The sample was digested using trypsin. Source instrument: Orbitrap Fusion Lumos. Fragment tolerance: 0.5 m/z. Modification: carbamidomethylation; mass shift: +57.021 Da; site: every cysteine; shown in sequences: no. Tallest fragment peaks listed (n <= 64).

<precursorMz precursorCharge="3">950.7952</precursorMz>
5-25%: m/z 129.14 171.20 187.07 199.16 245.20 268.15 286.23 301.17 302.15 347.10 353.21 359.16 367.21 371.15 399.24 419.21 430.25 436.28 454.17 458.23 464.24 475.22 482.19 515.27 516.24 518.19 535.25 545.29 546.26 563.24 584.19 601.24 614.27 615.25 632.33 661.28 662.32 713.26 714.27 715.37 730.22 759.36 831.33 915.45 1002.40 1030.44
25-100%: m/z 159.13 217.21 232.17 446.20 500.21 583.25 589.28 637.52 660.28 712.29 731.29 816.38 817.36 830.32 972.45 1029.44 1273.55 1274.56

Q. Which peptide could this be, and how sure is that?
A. VVSVNYSVPSWETEPFGGVGVANQDGR
Confidence: near certain
Other contenders: none

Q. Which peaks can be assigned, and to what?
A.
  159.13 immonium W
  171.20 a2
  199.16 b2
  232.17 y2
  268.15 b3-18
  286.23 b3
  347.10 y3
  367.21 b4-18
  458.23 y9(2+) or y4-17
  475.22 y4
  482.19 b5-17
  515.27 y11(2+)
  589.28 y5
  637.52 y13(2+)
  660.28 y6
  661.28 y6 isotope
  759.36 y7
  816.38 y8
  817.36 y8 isotope
  915.45 y9
  972.45 y10
  1002.40 y19(2+)
  1029.44 y11
  1030.44 y11 isotope
  1273.55 y13
  1274.56 y13 isotope